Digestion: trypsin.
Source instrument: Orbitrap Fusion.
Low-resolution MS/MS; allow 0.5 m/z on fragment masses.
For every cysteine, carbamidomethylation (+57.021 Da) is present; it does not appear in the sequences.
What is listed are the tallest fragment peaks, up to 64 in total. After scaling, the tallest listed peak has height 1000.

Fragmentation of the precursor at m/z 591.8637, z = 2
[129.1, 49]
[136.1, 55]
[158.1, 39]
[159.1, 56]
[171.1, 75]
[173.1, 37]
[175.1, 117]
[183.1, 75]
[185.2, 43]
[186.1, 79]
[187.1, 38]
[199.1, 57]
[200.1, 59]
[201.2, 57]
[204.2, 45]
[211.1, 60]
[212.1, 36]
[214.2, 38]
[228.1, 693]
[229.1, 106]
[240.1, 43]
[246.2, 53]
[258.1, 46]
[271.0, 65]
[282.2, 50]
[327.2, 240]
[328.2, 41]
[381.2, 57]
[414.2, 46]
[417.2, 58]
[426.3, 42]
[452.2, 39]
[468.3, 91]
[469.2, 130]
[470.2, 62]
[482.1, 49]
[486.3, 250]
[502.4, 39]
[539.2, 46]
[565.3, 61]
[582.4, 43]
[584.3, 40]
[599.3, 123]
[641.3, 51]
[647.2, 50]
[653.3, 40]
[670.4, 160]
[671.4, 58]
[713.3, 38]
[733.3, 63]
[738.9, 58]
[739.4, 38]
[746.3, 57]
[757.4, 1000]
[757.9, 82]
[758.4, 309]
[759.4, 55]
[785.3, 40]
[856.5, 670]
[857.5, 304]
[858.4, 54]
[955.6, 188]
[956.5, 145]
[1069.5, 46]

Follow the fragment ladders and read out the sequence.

The precursor, m/z 591.8637 with charge state 2+, has neutral mass 1181.713 Da.

y series, C-terminal residue first, counted from water plus a proton (19.018):
y1 175.1: +156.1 = R
y ion 486.3: +311.2 = unidentified residues
y ion 599.3: +113.0 = L/I
y ion 670.4: +71.1 = A
y ion 757.4: +87.0 = S
y ion 856.5: +99.1 = V
y ion 955.6: +99.1 = V
y ion 1069.5: +113.9 = N
Last y ion to whole peptide (MH+): 113.2 = L/I

b ladder, starting at 1.007 for a proton, read from the N-terminus:
b2 228.1: +227.1 = a gap (could be A + R, or K/Q + V, or L/I + N, in either order)
b3 327.2: +99.1 = V
b4 426.3: +99.1 = V
b6 584.3: +158.0 = a gap (could be A + S, or G + T, in either order)

Result: LNVVSAL{311.2}R, incomplete where a mass is shown. Any L could be I.

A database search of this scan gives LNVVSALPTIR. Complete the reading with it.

311.2: PTI, 311.185 by calculation
Calculated mass 1181.713 Da; observed 1181.713 Da.

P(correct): 99%
Marked peaks: 175.1 is y1; 486.3 is y4; 599.3 is y5; 670.4 is y6; 757.4 is y7; 856.5 is y8; 955.6 is y9; 1069.5 is y10; 228.1 is b2; 327.2 is b3; 426.3 is b4; 584.3 is b6; 158.1 is y1-NH3; 271.0 is y2-NH3; 468.3 is y4-H2O; 582.4 is y5-NH3; 653.3 is y6-NH3; 739.4 is y7-H2O; 211.1 is b2-NH3; 200.1 is a2; 469.2 is y4-NH3 or y9-H2O^2+; 671.4 is y6 M+1; 857.5 is y8 M+1; 956.5 is y9 M+1